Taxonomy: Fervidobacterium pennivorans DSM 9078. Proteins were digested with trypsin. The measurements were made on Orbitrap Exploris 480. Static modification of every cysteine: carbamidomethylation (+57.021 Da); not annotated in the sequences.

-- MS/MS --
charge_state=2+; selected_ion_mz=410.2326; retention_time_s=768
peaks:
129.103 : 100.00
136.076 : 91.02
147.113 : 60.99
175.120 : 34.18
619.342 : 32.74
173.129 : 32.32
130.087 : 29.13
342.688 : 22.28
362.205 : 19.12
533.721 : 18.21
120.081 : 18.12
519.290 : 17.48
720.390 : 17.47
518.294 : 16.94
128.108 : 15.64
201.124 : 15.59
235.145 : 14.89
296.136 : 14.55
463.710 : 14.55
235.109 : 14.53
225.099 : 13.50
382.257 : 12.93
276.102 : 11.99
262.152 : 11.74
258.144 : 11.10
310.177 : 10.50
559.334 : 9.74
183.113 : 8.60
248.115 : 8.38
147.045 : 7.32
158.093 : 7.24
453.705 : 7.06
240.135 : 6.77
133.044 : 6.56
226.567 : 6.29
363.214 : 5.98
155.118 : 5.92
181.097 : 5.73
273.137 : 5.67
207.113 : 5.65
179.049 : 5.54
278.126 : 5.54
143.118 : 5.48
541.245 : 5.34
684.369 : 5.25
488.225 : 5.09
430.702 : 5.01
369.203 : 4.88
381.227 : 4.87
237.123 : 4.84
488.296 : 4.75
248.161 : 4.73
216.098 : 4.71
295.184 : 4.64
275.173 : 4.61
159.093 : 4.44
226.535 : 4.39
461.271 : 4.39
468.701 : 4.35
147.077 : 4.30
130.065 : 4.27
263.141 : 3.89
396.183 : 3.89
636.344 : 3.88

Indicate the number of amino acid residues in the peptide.
Its length is 8 residues.

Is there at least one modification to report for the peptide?
No, there is none to report.

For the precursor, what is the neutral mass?
818.451 Da, i.e. (m/z − 1.00728) × 2.

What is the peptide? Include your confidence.
VTTGVSQK, 99%

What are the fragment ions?
y1-H2O (129.103); y1-NH3 (130.087); y1 (147.113); a2 (173.129); b2-H2O (183.113); b2 (201.124); y2-NH3 (258.144); y2 (275.173); y6^2+ (310.177); y3 (362.205); y4 (461.271); y5 (518.294); y6 (619.342); y7 (720.390)